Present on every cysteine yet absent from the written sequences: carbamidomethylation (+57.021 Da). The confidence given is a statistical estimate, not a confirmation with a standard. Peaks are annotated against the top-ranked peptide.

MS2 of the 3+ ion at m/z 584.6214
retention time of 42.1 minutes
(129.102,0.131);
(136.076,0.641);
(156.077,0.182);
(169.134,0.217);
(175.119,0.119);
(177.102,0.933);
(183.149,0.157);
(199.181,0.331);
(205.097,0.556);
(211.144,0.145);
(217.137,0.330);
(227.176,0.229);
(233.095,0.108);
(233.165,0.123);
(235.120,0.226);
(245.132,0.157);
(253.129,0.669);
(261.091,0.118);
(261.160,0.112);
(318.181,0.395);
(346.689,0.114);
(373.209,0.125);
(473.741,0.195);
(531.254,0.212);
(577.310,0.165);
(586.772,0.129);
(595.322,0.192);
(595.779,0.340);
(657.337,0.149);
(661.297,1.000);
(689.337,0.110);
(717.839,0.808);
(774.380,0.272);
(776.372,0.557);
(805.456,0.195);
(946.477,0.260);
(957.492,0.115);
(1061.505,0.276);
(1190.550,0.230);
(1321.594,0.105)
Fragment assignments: y3 (373.21); y5 (689.34); y6 (776.37); y8 (946.48); y8(2+) (473.74); y9 (1061.51); y9(2+) (531.25); y10 (1190.55); y10(2+) (595.78); y11 (1321.59); y11(2+) (661.30); y12(2+) (717.84); y13(2+) (774.38); b2 (205.10); b3 (318.18); y1-H2O (129.10); y10-H2O(2+) (586.77); a2 (177.10); internal-IL-CO (199.18); internal-LM-CO (217.14); internal-IL (227.18); internal-ME-CO (233.10); internal-FI-CO (233.17); internal-LM (245.13); internal-ME (261.09); internal-FI (261.16)
Best match: GFILMEDGISCRPEK
ID confidence: 99%
PTMs: only the fixed ones
Formula: C75H122N20O24S2
Monoisotopic mass: 1750.8382 Da
Matched intensity: 71%
Bonds covered: 9 of 14
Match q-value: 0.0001
Protein match: EGF-like domain-containing protein (PSYICH_LOCUS4582, A0A9P0GB86)
Residues: 203-217
Order not fixed by the main ion series: G1-F2, G8-I9, C11-R12, P13-K15

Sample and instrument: Source organism: Psylliodes chrysocephalus. Experimental condition: material: whole body, adult females (pool of 4). Enzymatic digestion was performed using trypsin. The mass spectrometer used was Q Exactive, with HCD as the fragmentation method.